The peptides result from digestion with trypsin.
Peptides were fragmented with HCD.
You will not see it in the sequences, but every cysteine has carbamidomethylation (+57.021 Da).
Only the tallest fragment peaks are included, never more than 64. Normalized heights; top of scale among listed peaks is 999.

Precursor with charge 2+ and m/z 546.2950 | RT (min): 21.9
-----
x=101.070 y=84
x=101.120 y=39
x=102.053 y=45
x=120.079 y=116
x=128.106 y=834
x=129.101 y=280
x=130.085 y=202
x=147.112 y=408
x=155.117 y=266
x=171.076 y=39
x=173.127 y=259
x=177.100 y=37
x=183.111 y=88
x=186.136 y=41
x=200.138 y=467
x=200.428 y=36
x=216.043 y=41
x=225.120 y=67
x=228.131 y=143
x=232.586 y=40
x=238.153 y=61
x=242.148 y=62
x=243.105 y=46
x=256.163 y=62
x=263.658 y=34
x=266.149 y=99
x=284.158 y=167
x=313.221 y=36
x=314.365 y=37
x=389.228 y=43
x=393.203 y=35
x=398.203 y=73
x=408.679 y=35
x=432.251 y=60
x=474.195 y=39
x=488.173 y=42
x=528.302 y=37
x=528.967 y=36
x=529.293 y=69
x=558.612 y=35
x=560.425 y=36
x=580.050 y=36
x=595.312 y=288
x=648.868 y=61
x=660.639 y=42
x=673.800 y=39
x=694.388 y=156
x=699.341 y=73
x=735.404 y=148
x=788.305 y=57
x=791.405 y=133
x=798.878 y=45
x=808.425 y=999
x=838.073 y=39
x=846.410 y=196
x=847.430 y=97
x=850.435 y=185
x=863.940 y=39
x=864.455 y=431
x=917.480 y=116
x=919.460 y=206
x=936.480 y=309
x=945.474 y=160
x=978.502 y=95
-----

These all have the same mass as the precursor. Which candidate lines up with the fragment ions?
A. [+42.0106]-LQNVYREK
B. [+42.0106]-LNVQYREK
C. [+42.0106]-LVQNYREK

[+42.0106]-LQNVYREK, labeled A.

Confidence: confident, 99%
Explained peaks:
147.112 → y1+
432.251 → y3+
595.312 → y4+
694.388 → y5+
808.425 → y6+
936.480 → y7+
284.158 → b2+
398.203 → b3+
945.474 → b7+
129.101 → y1-H2O+
130.085 → y1-NH3+
791.405 → y6-NH3+
919.460 → y7-NH3+
266.149 → b2-H2O+
128.106 → a1+
256.163 → a2+
917.480 → a7+
243.105 → int QN
101.070 → immonium Q
102.053 → immonium E